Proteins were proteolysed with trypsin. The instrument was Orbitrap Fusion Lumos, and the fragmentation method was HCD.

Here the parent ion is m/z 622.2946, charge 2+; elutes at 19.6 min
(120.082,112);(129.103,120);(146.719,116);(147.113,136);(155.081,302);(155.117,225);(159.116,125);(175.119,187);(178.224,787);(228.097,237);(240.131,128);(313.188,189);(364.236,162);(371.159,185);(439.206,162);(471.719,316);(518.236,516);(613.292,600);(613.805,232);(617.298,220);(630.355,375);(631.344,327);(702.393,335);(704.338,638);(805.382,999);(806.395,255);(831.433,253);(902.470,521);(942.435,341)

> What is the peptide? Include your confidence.
1) PGFHTSVGGGGDR [0.99]

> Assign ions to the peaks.
120.082	immonium F
155.081	b2
175.119	y1
439.206	b4
471.719	y10^2+
518.236	y6
613.292	precursor-H2O^2+
617.298	y7
704.338	y8
805.382	y9
942.435	y10

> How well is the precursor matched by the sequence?
With a calculated m/z of 622.2944, the error comes to +0.4 ppm.